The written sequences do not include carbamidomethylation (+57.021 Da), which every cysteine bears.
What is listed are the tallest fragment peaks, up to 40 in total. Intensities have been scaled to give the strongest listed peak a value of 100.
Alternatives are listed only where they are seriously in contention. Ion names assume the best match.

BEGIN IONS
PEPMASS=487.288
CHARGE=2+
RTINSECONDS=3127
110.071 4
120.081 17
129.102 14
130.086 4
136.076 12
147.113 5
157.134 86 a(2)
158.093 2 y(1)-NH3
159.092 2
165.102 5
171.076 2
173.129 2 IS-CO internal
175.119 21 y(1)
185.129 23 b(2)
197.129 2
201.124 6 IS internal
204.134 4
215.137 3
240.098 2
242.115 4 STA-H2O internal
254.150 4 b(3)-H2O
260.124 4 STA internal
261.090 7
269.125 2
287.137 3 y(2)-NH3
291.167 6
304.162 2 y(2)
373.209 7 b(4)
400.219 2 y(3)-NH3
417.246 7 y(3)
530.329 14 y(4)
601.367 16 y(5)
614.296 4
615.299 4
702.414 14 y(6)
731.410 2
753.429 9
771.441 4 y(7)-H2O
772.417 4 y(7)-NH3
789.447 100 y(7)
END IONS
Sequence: AISTALIER, confident, 99%
PTMs: none
Chemical formula: C42H76N12O14
Calculated monoisotopic mass: 972.5604 Da
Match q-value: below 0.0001
Source protein: pyruvate decarboxylase (LOC101254910, A0A3Q7H1V5)
Organism: Solanum lycopersicum
Precursor neutral mass: 972.561 Da
Order not fixed by the main ion series: A1-I2

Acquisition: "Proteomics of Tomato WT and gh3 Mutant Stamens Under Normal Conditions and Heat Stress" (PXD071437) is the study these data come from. Material from Solanum lycopersicum was analysed. Protease for the digest: trypsin. Run on Q Exactive.